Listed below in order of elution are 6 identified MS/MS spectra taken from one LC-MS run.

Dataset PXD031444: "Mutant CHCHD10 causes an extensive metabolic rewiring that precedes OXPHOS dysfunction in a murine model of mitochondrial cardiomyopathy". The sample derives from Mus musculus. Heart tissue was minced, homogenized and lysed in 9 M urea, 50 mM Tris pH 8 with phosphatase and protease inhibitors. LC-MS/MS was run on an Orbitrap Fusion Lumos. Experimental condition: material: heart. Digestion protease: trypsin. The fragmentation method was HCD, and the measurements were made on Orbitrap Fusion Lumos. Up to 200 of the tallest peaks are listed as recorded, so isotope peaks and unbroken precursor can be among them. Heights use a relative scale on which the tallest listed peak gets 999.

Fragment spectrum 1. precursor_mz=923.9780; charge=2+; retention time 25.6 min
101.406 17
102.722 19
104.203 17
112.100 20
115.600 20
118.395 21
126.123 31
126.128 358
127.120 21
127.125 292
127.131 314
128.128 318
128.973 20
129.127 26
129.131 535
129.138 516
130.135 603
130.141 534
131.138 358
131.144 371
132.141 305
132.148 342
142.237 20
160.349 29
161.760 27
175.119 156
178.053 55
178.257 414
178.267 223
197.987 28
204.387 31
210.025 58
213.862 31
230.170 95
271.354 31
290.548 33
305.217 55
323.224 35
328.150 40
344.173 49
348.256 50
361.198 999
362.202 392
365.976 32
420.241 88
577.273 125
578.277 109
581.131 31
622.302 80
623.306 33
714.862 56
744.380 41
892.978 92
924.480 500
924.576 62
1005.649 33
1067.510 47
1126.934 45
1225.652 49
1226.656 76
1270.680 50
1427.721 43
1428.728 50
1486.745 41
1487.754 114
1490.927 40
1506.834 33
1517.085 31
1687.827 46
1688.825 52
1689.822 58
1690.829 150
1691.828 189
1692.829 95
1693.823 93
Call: [+304.2071]-DSDK[+304.2071]TDTDWR
Chance of being right: 0.99
Monoisotopic mass: 1845.9354 Da | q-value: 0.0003 | Protein's organism: Mus musculus | Neutral mass: 1845.941 Da
Annotation: tag reporter = 126.123, tag reporter = 126.128, tag reporter = 127.120, tag reporter = 127.125, tag reporter = 127.131, tag reporter = 128.128, tag reporter = 129.127, tag reporter = 129.131, tag reporter = 129.138, tag reporter = 130.135, tag reporter = 130.141, tag reporter = 131.138, tag reporter = 131.144, tag reporter = 132.141, tag reporter = 132.148, y1 = 175.119, cleaved tag = 305.217, y2-17 = 344.173, y2 = 361.198, y2 M+1 = 362.202, b1 = 420.241, y4 = 577.273, b3 = 622.302, b3 M+1 = 623.306, y7 = 1225.652, b6 = 1270.680, y9 = 1427.721, y9 M+1 = 1428.728, b8 = 1486.745

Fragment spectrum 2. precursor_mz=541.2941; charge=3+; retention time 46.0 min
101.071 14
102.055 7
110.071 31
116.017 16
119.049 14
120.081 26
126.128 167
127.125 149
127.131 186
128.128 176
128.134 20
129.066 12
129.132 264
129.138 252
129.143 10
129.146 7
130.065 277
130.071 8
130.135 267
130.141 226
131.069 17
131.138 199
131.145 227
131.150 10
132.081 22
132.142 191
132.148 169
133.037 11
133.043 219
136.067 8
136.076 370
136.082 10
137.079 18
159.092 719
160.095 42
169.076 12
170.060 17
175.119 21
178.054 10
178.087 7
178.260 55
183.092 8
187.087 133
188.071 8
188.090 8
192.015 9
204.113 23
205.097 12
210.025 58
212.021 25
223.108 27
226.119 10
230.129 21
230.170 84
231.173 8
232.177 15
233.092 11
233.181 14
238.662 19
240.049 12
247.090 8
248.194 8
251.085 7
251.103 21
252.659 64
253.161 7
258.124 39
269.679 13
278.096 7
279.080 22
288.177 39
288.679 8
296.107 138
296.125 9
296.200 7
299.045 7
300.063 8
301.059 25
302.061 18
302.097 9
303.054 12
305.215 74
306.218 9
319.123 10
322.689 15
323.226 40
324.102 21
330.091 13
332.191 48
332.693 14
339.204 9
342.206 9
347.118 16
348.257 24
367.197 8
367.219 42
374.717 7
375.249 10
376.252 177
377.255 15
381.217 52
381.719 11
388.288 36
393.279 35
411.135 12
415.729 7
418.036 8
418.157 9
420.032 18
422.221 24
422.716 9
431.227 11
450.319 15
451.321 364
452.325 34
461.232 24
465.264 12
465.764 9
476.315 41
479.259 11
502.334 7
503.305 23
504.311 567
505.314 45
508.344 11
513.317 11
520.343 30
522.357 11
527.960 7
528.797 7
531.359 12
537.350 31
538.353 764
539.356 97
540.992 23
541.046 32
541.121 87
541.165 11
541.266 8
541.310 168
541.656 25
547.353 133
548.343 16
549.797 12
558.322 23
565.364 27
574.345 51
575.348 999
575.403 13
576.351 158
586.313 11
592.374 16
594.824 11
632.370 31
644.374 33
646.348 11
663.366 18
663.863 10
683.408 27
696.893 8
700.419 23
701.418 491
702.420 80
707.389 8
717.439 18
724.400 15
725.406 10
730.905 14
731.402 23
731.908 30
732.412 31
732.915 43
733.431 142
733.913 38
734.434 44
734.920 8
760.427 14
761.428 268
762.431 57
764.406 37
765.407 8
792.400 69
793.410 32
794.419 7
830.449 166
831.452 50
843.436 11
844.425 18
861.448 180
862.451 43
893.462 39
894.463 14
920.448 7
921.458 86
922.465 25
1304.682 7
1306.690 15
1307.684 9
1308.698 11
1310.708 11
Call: [+304.2071]-AQAWC[+57.0215]YSK[+304.2071]
Chance of being right: 0.99
Monoisotopic mass: 1620.8579 Da | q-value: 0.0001 | Protein's organism: Mus musculus | Neutral mass: 1620.860 Da
Annotation: imm(Q) = 101.071, tag reporter = 126.128, tag reporter = 127.125, tag reporter = 127.131, tag reporter = 128.128, tag reporter = 128.134, tag reporter = 129.132, tag reporter = 129.138, tag reporter = 129.143, tag reporter = 130.135, tag reporter = 130.141, tag reporter = 131.138, tag reporter = 131.145, tag reporter = 131.150, tag reporter = 132.142, tag reporter = 132.148, imm(C(cam)) = 133.043, imm(Y) = 136.076, imm(Y) M+1 = 137.079, imm(W) = 159.092, imm(W) M+1 = 160.095, int. YS-28 = 223.108, int. AW-28 = 230.129, int. YS-18 = 233.092, int. YS = 251.103, int. AW = 258.124, y2^2 = 269.679, int. C[+57.0215]Y-28 = 296.107, cleaved tag = 305.215, cleaved tag M+1 = 306.218, int. WC[+57.0215]-28 = 319.123, int. C[+57.0215]Y = 324.102, y3-18^2 = 342.206, int. WC[+57.0215] = 347.118, a1 = 348.257, b1 = 376.252, b1 M+1 = 377.255, int. C[+57.0215]YS = 411.135, int. AWC[+57.0215] = 418.157, y4-18^2 = 422.221, y4-17^2 = 422.716, y4^2 = 431.227, y1 = 451.321, y1 M+1 = 452.325, a2 = 476.315, b2 = 504.311, b2 M+1 = 505.314, y2-18 = 520.343, y2 = 538.353, y2 M+1 = 539.356, a3 = 547.353, b3-17 = 558.322, b3 = 575.348, b3 M+1 = 576.351, y3-18 = 683.408, y3 = 701.418, y3 M+1 = 702.420, a4 = 733.431, a4 M+1 = 734.434, b4 = 761.428, b4 M+1 = 762.431, y4-18 = 843.436, y4-17 = 844.425, y4 = 861.448, y4 M+1 = 862.451, a5 = 893.462, a5 M+1 = 894.463, b5 = 921.458, b5 M+1 = 922.465

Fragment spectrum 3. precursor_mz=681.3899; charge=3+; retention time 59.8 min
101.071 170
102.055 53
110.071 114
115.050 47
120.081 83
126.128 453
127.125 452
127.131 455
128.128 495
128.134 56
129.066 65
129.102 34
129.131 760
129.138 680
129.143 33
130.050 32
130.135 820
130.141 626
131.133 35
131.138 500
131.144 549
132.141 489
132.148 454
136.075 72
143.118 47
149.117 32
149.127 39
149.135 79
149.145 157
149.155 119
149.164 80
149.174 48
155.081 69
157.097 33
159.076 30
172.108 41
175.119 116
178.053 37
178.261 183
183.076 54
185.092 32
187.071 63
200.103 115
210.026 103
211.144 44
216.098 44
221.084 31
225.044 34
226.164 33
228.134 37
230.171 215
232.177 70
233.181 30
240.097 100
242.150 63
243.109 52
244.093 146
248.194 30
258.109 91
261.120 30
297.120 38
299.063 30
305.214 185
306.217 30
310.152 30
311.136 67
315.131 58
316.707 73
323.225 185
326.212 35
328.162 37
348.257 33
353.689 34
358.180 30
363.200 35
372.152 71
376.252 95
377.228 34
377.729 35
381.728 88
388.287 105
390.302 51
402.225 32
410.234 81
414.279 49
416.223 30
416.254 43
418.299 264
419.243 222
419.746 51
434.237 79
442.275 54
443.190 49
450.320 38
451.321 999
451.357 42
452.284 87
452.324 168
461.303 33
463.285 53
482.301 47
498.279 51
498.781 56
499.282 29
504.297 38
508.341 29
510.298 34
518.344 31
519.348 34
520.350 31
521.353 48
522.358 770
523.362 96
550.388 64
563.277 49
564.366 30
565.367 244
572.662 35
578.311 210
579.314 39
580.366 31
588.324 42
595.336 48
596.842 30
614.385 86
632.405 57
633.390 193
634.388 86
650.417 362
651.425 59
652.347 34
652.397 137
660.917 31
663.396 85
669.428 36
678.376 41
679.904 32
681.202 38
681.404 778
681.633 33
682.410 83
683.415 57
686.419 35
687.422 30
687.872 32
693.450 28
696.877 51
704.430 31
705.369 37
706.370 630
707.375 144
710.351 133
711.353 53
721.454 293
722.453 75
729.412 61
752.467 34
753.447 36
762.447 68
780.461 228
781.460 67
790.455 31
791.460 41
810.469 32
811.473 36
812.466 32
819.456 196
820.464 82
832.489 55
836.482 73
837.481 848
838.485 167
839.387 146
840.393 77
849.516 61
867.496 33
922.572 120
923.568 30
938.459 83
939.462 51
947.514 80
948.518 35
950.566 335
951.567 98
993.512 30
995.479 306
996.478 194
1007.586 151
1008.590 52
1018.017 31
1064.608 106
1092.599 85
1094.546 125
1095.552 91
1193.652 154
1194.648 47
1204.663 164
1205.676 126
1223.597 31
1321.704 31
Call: [+304.2071]-LFSQGIGGEQAQAK[+304.2071]
Chance of being right: 0.99
Monoisotopic mass: 2041.1453 Da | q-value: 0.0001 | Protein's organism: Mus musculus | Neutral mass: 2041.148 Da
Annotation: imm(Q) = 101.071, imm(E) = 102.055, int. GG = 115.050, imm(F) = 120.081, tag reporter = 126.128, tag reporter = 127.125, tag reporter = 127.131, tag reporter = 128.128, tag reporter = 128.134, tag reporter = 129.131, tag reporter = 129.138, tag reporter = 129.143, tag reporter = 130.135, tag reporter = 130.141, tag reporter = 131.133, tag reporter = 131.138, tag reporter = 131.144, tag reporter = 132.141, tag reporter = 132.148, int. GE-28 = 159.076, int. QA-28 = 172.108, int. GE = 187.071, int. QA = 200.103, int. SQ = 216.098, y1^2 = 226.164, int. GIG = 228.134, int. EQ-18 = 240.097, int. GGE = 244.093, int. EQ = 258.109, int. GEQ-18 = 297.120, cleaved tag = 305.214, cleaved tag M+1 = 306.217, int. GEQ = 315.131, int. QAQ = 328.162, int. GGEQ = 372.152, a1 = 390.302, b1 = 418.299, y1 = 451.321, y1 M+1 = 452.324, y2 = 522.358, y2 M+1 = 523.362, b2 = 565.367, y3-18 = 632.405, y3-17 = 633.390, y3-17 M+1 = 634.388, y3 = 650.417, y3 M+1 = 651.425, b3 = 652.397, y4-17 = 704.430, y4 = 721.454, y4 M+1 = 722.453, a4 = 752.467, b4-18 = 762.447, b4 = 780.461, b4 M+1 = 781.460, y5-17 = 832.489, b5 = 837.481, b5 M+1 = 838.485, y5 = 849.516, a6 = 922.572, a6 M+1 = 923.568, b6 = 950.566, b6 M+1 = 951.567, b7 = 1007.586, b7 M+1 = 1008.590, b8 = 1064.608, y8 = 1092.599, b9 = 1193.652, b9 M+1 = 1194.648, b10 = 1321.704
Probably co-isolated: [+304.2071]-ASDQLQVGVEFEASTR (3+), giving y1 = 175.119, y3 = 363.200, y4 = 434.237, b2 = 463.285, y5 = 563.277, b3 = 578.311, b4 = 706.370, y6 = 710.351, b5 = 819.456, y7 = 839.387, y8 = 938.459, b6 = 947.514, y9 = 995.479, y10 = 1094.546

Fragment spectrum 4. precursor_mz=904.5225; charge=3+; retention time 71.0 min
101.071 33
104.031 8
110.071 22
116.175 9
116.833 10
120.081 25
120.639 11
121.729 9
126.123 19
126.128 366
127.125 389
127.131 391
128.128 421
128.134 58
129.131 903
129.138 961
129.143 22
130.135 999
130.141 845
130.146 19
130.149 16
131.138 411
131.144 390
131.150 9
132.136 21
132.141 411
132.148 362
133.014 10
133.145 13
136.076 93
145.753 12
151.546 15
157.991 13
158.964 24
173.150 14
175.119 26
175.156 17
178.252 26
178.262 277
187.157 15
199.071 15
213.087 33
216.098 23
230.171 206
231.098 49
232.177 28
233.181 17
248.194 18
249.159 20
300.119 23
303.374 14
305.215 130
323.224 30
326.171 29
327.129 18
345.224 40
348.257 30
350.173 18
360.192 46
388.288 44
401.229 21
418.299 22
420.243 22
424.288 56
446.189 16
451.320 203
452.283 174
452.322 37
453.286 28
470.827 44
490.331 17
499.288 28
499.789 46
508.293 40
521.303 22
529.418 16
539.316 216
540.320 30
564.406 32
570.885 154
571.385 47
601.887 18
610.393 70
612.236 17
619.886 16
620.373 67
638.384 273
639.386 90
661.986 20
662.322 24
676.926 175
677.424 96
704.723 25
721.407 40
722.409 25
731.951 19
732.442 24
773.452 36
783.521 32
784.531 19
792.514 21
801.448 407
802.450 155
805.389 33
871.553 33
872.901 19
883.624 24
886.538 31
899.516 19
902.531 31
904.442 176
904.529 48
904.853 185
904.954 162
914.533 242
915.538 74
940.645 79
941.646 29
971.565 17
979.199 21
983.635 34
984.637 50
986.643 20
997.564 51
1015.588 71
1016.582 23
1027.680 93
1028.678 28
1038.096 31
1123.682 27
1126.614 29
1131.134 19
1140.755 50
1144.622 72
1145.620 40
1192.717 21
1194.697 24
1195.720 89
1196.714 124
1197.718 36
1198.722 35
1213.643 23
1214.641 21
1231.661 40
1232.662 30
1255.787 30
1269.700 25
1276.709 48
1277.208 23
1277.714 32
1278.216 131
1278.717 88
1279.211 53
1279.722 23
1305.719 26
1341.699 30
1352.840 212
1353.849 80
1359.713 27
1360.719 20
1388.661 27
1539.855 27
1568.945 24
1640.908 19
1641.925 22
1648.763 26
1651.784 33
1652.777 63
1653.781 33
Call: [+304.2071]-FSVYITESQPDLSGK[+304.2071]K[+304.2071]
Chance of being right: 0.99
Monoisotopic mass: 2710.5363 Da | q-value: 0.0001 | Protein's organism: Mus musculus | Neutral mass: 2710.546 Da
Annotation: imm(Q) = 101.071, imm(F) = 120.081, tag reporter = 126.123, tag reporter = 126.128, tag reporter = 127.125, tag reporter = 127.131, tag reporter = 128.128, tag reporter = 128.134, tag reporter = 129.131, tag reporter = 129.138, tag reporter = 129.143, tag reporter = 130.135, tag reporter = 130.141, tag reporter = 130.146, tag reporter = 131.138, tag reporter = 131.144, tag reporter = 131.150, tag reporter = 132.136, tag reporter = 132.141, tag reporter = 132.148, tag reporter = 133.145, imm(Y) = 136.076, int. PD = 213.087, int. SQ = 216.098, int. TE = 231.098, cleaved tag = 305.215, int. PDL = 326.171, int. SVY = 350.173, a1 = 424.288, int. TESQ = 446.189, y1 = 451.320, b1 = 452.283, y1 M+1 = 452.322, b1 M+1 = 453.286, y3^2 = 470.827, int. GK[+304.2071] = 490.331, b2-18 = 521.303, b2 = 539.316, b2 M+1 = 540.320, y5^2 = 570.885, y5^2 M+1 = 571.385, a3 = 610.393, y6-17^2 = 619.886, b3-18 = 620.373, b3 = 638.384, b3 M+1 = 639.386, y7^2 = 676.926, y7^2 M+1 = 677.424, y8-18^2 = 731.951, y8-17^2 = 732.442, a4 = 773.452, b4 = 801.448, b4 M+1 = 802.450, y2 = 883.624, a5 = 886.538, y11^2 = 899.516, int. PDLSGK[+304.2071] = 902.531, b5 = 914.533, b5 M+1 = 915.538, y3 = 940.645, y3 M+1 = 941.646, b6-18 = 997.564, b6 = 1015.588, b6 M+1 = 1016.582, y4 = 1027.680, y4 M+1 = 1028.678, b7-18 = 1126.614, y5 = 1140.755, b7 = 1144.622, b7 M+1 = 1145.620, b8-18 = 1213.643, b8-18 M+1 = 1214.641, b8 = 1231.661, b8 M+1 = 1232.662, y6 = 1255.787, b9-18 = 1341.699, y7 = 1352.840, y7 M+1 = 1353.849, b9 = 1359.713, b9 M+1 = 1360.719

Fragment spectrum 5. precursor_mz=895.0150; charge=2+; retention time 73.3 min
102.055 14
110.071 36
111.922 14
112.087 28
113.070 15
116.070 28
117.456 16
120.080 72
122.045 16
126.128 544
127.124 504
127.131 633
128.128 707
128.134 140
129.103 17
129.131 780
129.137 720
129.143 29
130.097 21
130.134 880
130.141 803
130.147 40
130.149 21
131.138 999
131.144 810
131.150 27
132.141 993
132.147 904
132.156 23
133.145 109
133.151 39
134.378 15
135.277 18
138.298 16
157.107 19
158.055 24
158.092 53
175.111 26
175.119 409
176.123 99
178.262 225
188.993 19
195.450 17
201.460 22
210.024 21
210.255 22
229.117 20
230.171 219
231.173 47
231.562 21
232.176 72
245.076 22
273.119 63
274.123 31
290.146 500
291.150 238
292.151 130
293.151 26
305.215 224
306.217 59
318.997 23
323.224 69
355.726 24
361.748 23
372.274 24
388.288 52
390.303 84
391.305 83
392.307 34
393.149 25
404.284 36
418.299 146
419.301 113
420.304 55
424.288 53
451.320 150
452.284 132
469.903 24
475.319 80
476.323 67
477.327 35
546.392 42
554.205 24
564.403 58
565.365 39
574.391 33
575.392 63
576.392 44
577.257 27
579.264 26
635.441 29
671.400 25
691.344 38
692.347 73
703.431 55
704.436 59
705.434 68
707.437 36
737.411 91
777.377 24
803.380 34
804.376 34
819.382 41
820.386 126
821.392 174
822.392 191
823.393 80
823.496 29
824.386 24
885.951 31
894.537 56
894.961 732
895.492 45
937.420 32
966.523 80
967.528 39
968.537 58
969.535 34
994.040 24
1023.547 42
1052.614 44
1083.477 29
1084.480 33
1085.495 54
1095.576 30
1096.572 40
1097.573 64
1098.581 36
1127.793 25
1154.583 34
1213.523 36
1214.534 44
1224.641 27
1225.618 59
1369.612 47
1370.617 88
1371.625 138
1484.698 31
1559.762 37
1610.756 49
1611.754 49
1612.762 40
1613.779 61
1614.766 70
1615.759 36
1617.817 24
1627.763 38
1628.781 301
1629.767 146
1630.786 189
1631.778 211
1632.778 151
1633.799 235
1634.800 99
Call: [+304.2071]-FLGDSAAGMAIK[+304.2071]
Chance of being right: 0.90
Monoisotopic mass: 1788.0101 Da | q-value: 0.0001 | Protein's organism: Mus musculus | Neutral mass: 1788.015 Da
Annotation: imm(F) = 120.080, tag reporter = 126.128, tag reporter = 127.124, tag reporter = 127.131, tag reporter = 128.128, tag reporter = 128.134, tag reporter = 129.131, tag reporter = 129.137, tag reporter = 129.143, tag reporter = 130.134, tag reporter = 130.141, tag reporter = 130.147, tag reporter = 131.138, tag reporter = 131.144, tag reporter = 131.150, tag reporter = 132.141, tag reporter = 132.147, tag reporter = 133.145, tag reporter = 133.151, cleaved tag = 305.215, cleaved tag M+1 = 306.217, a1 = 424.288, y1 = 451.320, b1 = 452.284, y2-18 = 546.392, y2 = 564.403, b2 = 565.365, y3 = 635.441, b4 = 737.411, y5 = 823.496, b7 = 966.523, b7 M+1 = 967.528, b8 = 1023.547, y8 = 1052.614, b9 = 1154.583, y10 = 1224.641, b10 = 1225.618

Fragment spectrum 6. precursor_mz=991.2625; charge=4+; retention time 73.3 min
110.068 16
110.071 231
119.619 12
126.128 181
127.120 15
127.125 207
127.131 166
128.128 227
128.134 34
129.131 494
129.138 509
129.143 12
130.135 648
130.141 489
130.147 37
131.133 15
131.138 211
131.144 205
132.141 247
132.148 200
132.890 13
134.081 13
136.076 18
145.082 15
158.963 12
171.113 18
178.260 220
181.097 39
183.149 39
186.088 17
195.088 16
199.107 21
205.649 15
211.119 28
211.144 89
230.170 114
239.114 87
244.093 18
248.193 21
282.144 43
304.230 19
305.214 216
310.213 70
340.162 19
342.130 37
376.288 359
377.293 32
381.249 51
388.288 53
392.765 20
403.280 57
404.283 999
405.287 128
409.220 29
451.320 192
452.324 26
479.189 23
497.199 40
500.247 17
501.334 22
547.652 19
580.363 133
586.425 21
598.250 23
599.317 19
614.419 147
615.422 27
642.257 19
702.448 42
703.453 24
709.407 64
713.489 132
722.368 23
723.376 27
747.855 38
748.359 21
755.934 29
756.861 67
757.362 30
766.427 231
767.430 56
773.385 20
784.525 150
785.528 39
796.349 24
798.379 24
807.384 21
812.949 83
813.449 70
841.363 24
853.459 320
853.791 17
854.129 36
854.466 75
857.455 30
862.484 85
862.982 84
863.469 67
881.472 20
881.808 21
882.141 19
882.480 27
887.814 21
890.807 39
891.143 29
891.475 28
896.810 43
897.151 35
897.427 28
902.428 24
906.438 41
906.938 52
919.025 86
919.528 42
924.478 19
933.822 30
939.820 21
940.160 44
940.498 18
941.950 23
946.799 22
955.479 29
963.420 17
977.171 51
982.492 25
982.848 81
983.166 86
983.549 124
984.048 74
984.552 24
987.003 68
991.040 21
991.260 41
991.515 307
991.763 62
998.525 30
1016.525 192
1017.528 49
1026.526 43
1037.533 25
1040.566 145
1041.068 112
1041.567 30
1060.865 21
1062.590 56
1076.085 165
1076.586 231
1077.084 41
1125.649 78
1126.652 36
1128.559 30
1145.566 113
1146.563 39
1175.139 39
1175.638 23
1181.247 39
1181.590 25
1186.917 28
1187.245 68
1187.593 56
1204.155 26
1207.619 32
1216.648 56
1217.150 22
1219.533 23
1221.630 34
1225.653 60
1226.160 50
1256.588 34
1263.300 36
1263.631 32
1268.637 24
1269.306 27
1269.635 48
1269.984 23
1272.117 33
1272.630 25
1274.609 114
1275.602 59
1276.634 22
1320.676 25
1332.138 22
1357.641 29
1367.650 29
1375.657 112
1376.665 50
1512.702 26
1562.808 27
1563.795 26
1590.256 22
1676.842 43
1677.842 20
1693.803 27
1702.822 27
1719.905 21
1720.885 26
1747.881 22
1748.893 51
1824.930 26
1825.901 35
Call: [+304.2071]-VPLVAPEDLRDDVIENAPTTHTEEYSGEEK[+304.2071]
Chance of being right: 0.99
Monoisotopic mass: 3961.0090 Da | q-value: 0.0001 | Protein's organism: Mus musculus | Neutral mass: 3961.021 Da
Annotation: imm(H) = 110.071, tag reporter = 126.128, tag reporter = 127.120, tag reporter = 127.125, tag reporter = 127.131, tag reporter = 128.128, tag reporter = 128.134, tag reporter = 129.131, tag reporter = 129.138, tag reporter = 129.143, tag reporter = 130.135, tag reporter = 130.141, tag reporter = 130.147, tag reporter = 131.133, tag reporter = 131.138, tag reporter = 131.144, tag reporter = 132.141, tag reporter = 132.148, imm(Y) = 136.076, int. VA = 171.113, int. PT-18 = 181.097, int. PL-28 = 183.149, int. NA = 186.088, int. PT = 199.107, int. TH-28 = 211.119, int. PL = 211.144, int. TH = 239.114, int. EN = 244.093, cleaved tag = 305.214, int. PLV = 310.213, int. TTH = 340.162, int. PED = 342.130, a1 = 376.288, a1 M+1 = 377.293, int. PLVA = 381.249, b1 = 404.283, b1 M+1 = 405.287, y1 = 451.320, y1 M+1 = 452.324, int. HTEE = 497.199, y6-17^2 = 500.247, b2 = 501.334, y2 = 580.363, a3 = 586.425, b3 = 614.419, b3 M+1 = 615.422, y3 = 709.407, b4 = 713.489, y10-18^2 = 747.855, y10-18^2 M+1 = 748.359, y10^2 = 756.861, y10^2 M+1 = 757.362, y4 = 766.427, y4 M+1 = 767.430, b5 = 784.525, b5 M+1 = 785.528, y11-18^2 = 798.379, y11^2 = 807.384, b12^2 = 812.949, b12^2 M+1 = 813.449, y5 = 853.459, y5 M+1 = 854.466, b13^2 = 862.484, b13^2 M+1 = 862.982, b22^3 = 896.810, b22^3 M+1 = 897.151, y13-18^2 = 897.427, y13^2 = 906.438, y13^2 M+1 = 906.938, b14^2 = 919.025, b14^2 M+1 = 919.528, b23^3 = 939.820, b23^3 M+1 = 940.160, b23^3 M+2 = 940.498, y14^2 = 941.950, b24^3 = 982.848, b15^2 = 983.549, b15^2 M+1 = 984.048, b15^2 M+2 = 984.552, p-17^4 = 987.003, p^4 = 991.260, y6 = 1016.525, y6 M+1 = 1017.528, b16^2 = 1040.566, b16^2 M+1 = 1041.068, b16^2 M+2 = 1041.567, b17^2 = 1076.085, b17^2 M+1 = 1076.586, b17^2 M+2 = 1077.084, b8 = 1125.649, b8 M+1 = 1126.652, y7 = 1145.566, y7 M+1 = 1146.563, b19^2 = 1175.139, b19^2 M+1 = 1175.638, y29^3 = 1186.917, y29^3 M+1 = 1187.245, b20-18^2 = 1216.648, b20-18^2 M+1 = 1217.150, b20^2 = 1225.653, b20^2 M+1 = 1226.160, y8-18 = 1256.588, y8 = 1274.609, y8 M+1 = 1275.602, y9-18 = 1357.641, y9 = 1375.657, y9 M+1 = 1376.665